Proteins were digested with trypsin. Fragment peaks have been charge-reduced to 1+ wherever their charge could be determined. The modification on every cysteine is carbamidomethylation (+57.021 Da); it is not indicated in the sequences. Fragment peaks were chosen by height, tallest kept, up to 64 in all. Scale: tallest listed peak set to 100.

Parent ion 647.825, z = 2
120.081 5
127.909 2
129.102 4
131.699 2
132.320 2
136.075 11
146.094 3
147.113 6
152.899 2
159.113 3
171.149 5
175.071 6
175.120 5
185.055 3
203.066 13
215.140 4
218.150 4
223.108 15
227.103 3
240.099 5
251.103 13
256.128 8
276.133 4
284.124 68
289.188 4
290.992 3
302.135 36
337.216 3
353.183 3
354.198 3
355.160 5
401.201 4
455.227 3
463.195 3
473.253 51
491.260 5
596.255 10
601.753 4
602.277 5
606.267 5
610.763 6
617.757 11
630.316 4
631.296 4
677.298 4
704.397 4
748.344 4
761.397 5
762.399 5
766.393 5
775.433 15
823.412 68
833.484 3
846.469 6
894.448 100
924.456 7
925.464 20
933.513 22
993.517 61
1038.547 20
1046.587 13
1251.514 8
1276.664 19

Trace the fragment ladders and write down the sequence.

Precursor record: m/z 647.825 | charge 2+ | neutral mass 1293.635 Da.

y ladder, read from the C-terminal end, beginning with water plus a proton (19.018):
y1 147.113: +128.095 = K
y2 218.150: +71.037 = A
y3 289.188: +71.038 = A
y(n) 491.260: +202.072 = a gap, perhaps A + M, or D + S
y(n) 766.393: +275.133 = a gap, perhaps F + Q, or K + M(+15.99)
y(n) 823.412: +57.019 = G
y(n) 894.448: +71.036 = A
y(n) 993.517: +99.069 = V
Between the last y ion and the whole peptide (MH+): 301.13 = a gap, perhaps D + W

b ions: N-terminus first, starting mass one proton (1.007):
b2 203.066: +202.059 = a gap, perhaps A + M, or D + S
b3 302.135: +99.069 = V
b4 401.201: +99.066 = V

These singly charged ions give only part of the sequence: (202.059 Da)VVAG(275.133 Da)(202.072 Da)AAK.

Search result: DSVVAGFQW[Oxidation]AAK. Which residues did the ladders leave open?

Gap 202.059 -> DS (202.059)
Gap 275.133 -> FQ (275.127)
Gap 202.072 -> W[Oxidation] (202.074)
Whole peptide: calculated 1293.635 Da, measured 1293.635.

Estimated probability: 90%
Fragment ions:
- 120.08: F immonium
- 129.10: y1-H2O
- 147.11: y1
- 175.07: a2
- 185.06: b2-H2O
- 203.07: b2
- 218.15: y2
- 276.13: int FQ
- 284.12: b3-H2O
- 289.19: y3
- 302.14: b3
- 401.20: b4
- 473.25: y4-H2O
- 491.26: y4
- 766.39: y6
- 823.41: y7
- 894.45: y8
- 993.52: y9